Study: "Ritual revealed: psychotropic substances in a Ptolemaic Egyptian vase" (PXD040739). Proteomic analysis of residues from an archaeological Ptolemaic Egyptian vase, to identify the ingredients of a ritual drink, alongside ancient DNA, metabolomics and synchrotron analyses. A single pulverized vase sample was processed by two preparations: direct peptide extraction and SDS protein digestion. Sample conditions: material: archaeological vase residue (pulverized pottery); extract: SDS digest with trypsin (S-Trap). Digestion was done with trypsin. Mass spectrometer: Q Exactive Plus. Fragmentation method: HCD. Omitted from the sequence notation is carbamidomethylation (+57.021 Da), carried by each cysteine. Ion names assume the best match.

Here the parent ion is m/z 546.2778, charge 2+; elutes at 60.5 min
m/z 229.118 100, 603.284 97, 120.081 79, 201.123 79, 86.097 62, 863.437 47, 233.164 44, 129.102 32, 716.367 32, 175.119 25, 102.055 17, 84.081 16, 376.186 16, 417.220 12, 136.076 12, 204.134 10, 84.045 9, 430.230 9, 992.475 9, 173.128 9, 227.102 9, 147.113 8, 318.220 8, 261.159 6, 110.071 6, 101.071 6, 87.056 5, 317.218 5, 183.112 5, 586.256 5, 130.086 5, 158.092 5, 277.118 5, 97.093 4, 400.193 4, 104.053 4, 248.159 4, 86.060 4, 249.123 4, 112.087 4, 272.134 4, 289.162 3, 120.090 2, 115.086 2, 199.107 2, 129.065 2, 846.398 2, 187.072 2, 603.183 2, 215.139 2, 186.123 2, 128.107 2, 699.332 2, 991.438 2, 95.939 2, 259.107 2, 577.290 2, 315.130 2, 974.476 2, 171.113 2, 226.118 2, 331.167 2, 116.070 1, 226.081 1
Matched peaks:
| m/z | ion |
|---|---|
| 175.119 | y1+ |
| 289.162 | y2+ |
| 417.220 | y3+ |
| 603.284 | y5+ |
| 716.367 | y6+ |
| 863.437 | y7+ |
| 992.475 | y8+ |
| 229.118 | b2+ |
| 376.186 | b3+ |
| 158.092 | y1-NH3+ |
| 272.134 | y2-NH3+ |
| 400.193 | y3-NH3+ |
| 586.256 | y5-NH3+ |
| 974.476 | y8-H2O+ |
| 201.123 | a2+ |
| 171.113 | LG internal |
| 187.072 | GE internal |
| 233.164 | FL-CO internal |
| 249.123 | EF-CO internal |
| 259.107 | EF-H2O internal |
| 261.159 | FL internal |
| 277.118 | EF internal |
| 315.130 | GEQ internal |
| 84.045 | immonium E-H2O |
| 86.097 | immonium L/I |
| 87.056 | immonium N |
| 101.071 | immonium Q |
| 102.055 | immonium E |
| 112.087 | immonium R-NH3 |
| 120.081 | immonium F |
Candidate sequences:
1. VEFLGEQNR (firm, 99%)
Modifications: none; Formula: C47H74N14O16; Calculated monoisotopic mass: 1090.5407 Da; Explained intensity: 79%; Bonds covered: 7 of 8; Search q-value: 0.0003; Stretches of unproven order: G5-E6